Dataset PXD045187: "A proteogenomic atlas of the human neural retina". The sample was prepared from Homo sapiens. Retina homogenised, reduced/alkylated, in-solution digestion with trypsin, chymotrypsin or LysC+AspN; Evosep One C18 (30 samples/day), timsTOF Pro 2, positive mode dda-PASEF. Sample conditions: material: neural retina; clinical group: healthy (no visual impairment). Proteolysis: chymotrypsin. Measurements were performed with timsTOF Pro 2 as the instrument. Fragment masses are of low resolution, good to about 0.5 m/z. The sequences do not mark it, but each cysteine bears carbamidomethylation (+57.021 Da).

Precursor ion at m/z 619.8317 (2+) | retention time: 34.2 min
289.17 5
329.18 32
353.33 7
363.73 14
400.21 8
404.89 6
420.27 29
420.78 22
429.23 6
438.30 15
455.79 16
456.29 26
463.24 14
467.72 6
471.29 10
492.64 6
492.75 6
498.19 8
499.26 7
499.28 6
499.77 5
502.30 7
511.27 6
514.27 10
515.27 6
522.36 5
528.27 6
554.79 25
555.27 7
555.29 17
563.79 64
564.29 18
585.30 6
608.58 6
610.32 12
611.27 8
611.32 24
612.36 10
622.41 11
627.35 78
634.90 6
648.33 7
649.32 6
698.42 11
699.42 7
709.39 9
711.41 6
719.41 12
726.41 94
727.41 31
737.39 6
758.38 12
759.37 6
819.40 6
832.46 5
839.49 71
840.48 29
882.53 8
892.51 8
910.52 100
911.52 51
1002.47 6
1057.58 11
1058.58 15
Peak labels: b8 910.52; b6 726.41; b5 627.35; b7 839.49; b8 isotope 911.52; y2 329.18; b6 isotope 727.41; b7 isotope 840.48; b7²⁺ 420.27; b8²⁺ 455.79; b6²⁺ 363.73; b5-NH3 610.32; a6 698.42; b9 1057.58; b4 514.27; y5 612.36; b6-NH3 709.39; b8-H2O 892.51; a8 882.53; y3 400.21; b2 289.17
Best match: KCPQIVIAFY
Match probability: 99%
Monoisotopic mass: 1237.6529 Da
Precursor error: -3.3 ppm
Matched intensity: 58%
Backbone bonds with an ion: 7 of 9
Precursor neutral mass: 1237.649 Da
Cleavage: one end was not made by the enzyme